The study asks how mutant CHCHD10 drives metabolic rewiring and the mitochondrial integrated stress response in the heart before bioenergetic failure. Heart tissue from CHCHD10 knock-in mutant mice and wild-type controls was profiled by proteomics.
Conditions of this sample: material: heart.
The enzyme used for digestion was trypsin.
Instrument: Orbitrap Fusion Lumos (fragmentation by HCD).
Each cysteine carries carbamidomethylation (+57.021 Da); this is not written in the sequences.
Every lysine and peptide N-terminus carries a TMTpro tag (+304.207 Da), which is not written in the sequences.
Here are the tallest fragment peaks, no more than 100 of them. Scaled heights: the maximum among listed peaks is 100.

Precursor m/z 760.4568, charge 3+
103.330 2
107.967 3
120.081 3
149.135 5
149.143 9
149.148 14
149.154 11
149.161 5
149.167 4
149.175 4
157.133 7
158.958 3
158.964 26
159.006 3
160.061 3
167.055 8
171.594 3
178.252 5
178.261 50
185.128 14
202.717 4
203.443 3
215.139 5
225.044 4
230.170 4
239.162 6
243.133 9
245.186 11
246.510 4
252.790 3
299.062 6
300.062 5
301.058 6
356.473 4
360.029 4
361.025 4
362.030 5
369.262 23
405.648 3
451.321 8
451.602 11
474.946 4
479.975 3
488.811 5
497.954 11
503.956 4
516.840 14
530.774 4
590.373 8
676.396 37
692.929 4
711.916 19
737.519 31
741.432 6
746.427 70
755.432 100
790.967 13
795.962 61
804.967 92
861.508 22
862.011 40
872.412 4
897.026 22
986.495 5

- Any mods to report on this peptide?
  None.

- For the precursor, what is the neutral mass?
  The expression (m/z − 1.00728) × 3 evaluates to 2278.349 Da.

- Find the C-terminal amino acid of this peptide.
  L/I = leucine or isoleucine.

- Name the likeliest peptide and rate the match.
  KPPTFGDASVIALELL
Confidence in the match: 0.99

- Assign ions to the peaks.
  245.186 y2
737.519 b1
369.262 b1++
516.840 b4++
590.373 b5++
676.396 b7++
711.916 b8++
755.432 b9++
804.967 b10++
861.508 b11++
897.026 b12++
746.427 b9-H2O++
795.962 b10-H2O++
157.133 int(IA-CO)
185.128 int(IA)
215.139 int(LE-CO)
243.133 int(LE)
120.081 imm. F
862.011 b11++ isotope

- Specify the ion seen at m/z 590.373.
  m/z 590.373 is b5++: the first 5 residues (KPPTF), charge 2+.

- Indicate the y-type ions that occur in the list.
  y2.